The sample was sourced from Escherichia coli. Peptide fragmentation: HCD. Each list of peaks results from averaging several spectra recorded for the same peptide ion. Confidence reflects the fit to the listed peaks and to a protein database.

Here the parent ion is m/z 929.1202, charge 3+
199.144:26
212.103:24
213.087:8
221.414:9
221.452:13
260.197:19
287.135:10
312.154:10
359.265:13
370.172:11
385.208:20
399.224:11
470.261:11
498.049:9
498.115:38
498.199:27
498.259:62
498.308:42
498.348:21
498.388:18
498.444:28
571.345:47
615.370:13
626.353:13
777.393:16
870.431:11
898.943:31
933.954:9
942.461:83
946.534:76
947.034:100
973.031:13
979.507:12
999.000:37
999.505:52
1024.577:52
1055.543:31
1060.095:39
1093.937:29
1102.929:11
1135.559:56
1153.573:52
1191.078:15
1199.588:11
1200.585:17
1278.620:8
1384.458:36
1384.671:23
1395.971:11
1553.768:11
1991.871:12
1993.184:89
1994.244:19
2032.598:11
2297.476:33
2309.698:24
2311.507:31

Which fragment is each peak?
y2 +LK 260.197, y3 +V 359.265, y5 +PD 571.345, y9 979.507, y11 +SS 1153.573, y15 1553.768, y15++ 777.393, y16++ +W 870.431, y17++ +G 898.943, y18++ +S 942.461, y19++ +I 999.000, y20++ +L 1055.543, y21++ +C(cam) 1135.559, y22++ +Q 1199.588, y24++ +GT 1278.620, b4 287.135, y18-NH3++ 933.954, y22-NH3++ 1191.078, b3-H2O 212.103, b5-H2O 370.172, internal PDV 312.154, y19++ isotope 999.505

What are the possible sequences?
  ASAGTQC(cam)LISGWGNTKSSGTSYPDVLK (0.99)